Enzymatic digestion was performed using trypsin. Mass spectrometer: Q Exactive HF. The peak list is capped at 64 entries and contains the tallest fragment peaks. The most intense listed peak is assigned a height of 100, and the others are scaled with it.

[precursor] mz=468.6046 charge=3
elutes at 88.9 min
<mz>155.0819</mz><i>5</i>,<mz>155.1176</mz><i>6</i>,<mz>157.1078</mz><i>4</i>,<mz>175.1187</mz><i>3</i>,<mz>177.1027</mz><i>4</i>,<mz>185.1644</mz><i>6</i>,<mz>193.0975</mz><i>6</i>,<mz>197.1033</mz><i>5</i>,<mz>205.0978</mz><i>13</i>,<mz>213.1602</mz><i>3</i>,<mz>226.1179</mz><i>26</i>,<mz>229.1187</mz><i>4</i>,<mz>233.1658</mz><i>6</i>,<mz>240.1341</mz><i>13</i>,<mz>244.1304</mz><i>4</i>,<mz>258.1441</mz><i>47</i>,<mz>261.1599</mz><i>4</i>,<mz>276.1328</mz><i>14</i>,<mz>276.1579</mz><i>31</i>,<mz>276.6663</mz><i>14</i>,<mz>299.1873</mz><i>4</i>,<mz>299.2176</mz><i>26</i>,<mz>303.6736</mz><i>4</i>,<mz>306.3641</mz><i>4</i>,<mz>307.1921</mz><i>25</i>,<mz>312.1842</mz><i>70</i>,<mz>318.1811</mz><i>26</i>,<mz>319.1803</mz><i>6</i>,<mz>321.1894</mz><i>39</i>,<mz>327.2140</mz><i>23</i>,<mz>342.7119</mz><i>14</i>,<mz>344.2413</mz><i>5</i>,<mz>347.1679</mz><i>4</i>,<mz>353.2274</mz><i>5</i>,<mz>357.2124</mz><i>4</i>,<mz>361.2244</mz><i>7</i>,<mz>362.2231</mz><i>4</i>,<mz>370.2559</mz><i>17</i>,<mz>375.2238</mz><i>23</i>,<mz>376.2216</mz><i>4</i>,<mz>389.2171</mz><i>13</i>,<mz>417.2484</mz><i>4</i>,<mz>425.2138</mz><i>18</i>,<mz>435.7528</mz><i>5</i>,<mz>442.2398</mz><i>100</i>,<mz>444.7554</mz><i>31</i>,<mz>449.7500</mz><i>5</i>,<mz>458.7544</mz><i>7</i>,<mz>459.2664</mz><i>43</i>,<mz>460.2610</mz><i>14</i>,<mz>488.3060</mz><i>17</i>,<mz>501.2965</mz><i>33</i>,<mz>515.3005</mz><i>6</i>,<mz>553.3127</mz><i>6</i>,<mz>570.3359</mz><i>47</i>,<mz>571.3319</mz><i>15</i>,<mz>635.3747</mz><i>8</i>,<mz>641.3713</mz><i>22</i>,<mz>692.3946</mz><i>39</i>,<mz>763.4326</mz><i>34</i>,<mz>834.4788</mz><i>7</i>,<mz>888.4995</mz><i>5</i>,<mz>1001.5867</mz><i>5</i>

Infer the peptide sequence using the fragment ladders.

The 3+ precursor at m/z 468.6046 corresponds to a neutral mass of 1402.792 Da.

y fragments, read from the C-terminus, starting with one water and one proton (19.018):
y2 276.1579: +257.1401 = a gap consistent with E + K, or R + T
y3 375.2238: +99.0659 = V
y4 488.3060: +113.0822 = L/I
y5 635.3747: +147.0687 = F
y6 692.3946: +57.0199 = G
y7 763.4326: +71.0380 = A
y8 834.4788: +71.0462 = A
Going from the last y ion to the whole peptide (MH+): 569.32 = a stretch that the mass alone does not identify

b ions: N-terminus first, starting mass one proton (1.007):
b 327.2140: +326.2067 = a stretch that the mass alone does not identify
b 442.2398: +115.0258 = D
b 570.3359: +128.0961 = K
b 641.3713: +71.0354 = A

These singly charged ions give only part of the sequence: [gap 326.2067]DKAAGFLV[gap 257.1401]. Leu and Ile weigh the same, so both are written L.

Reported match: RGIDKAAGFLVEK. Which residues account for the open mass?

RGI weighs 326.207, for the gap of 326.2067.
EK weighs 257.138, for the gap of 257.1401.
Its calculated mass is 1402.793 Da, and the precursor gives 1402.792.

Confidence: 99%
Ion assignments:
276.1579: y2
375.2238: y3
488.3060: y4
635.3747: y5
692.3946: y6
763.4326: y7
834.4788: y8
327.2140: b3
442.2398: b4
570.3359: b5
641.3713: b6
321.1894: b6++
458.7544: b9++
515.3005: b10++
258.1441: y2-H2O
357.2124: y3-H2O
197.1033: b2-NH3
425.2138: b4-NH3
553.3127: b5-NH3
276.6663: b5-H2O++
312.1842: b6-H2O++
449.7500: b9-H2O++
299.2176: a3
177.1027: int. GF-CO
185.1644: int. LV-CO
205.0978: int. GF
213.1602: int. LV
229.1187: int. ID
233.1658: int. FL-CO
244.1304: int. DK
261.1599: int. FL
276.1328: int. AGF
318.1811: int. GFL
347.1679: int. AAGF
389.2171: int. AGFL
417.2484: int. GFLV